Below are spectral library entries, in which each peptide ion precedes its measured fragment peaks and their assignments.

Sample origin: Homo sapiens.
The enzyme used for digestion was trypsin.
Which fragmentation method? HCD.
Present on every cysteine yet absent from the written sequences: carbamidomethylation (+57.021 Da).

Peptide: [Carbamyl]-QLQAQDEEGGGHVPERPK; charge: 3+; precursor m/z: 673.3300
- [626.362, 100] y5
- [172.071, 75] b1
- [656.372, 66]
- [545.303, 59]
- [630.390, 47]
- [527.291, 40]
- [285.154, 30] b2
- [240.134, 30]
- [175.119, 27]
- [144.076, 24] a1
- [803.382, 22] y15^2
- [528.283, 21]
- [223.106, 20]
- [905.508, 18]
- [244.166, 18] y2
- [759.362, 17] y14-17^2
- [242.149, 16] int. LQ
- [1033.551, 16] y10
- [313.196, 13]
- [703.839, 13] y13^2
- [725.437, 13] y6
- [268.129, 13] b2-17
- [396.188, 13] b3-17
- [904.504, 13]
- [498.268, 11]
- [834.476, 11]
- [383.204, 11] int. PER
- [858.404, 11] y16-18^2
- [664.837, 11]
- [502.298, 10]
- [341.219, 10]
- [517.782, 10]
- [704.326, 7]
- [646.324, 6] y12^2
- [147.112, 6] y1
- [557.815, 6]
- [183.076, 5]
- [980.412, 5]
- [881.343, 5]
- [609.333, 5] y5-17
- [214.155, 5] int. LQ-28
- [1162.590, 5] y11
- [353.182, 5]
- [833.468, 5]
- [200.102, 5] int. QA
- [593.267, 5]
- [1291.656, 5] y12
- [364.165, 5]
- [903.489, 5]
- [1004.585, 4]
- [155.081, 4]
- [763.440, 4]
- [534.734, 4]
- [794.876, 4] y15-17^2
- [762.429, 4]
- [226.119, 4]
- [1132.642, 4]
- [197.129, 4] int. VP
- [767.863, 4] y14^2
- [726.431, 4]
- [655.391, 4]
- [412.263, 4]
- [761.424, 4]
- [510.268, 4]
Match probability: 0.99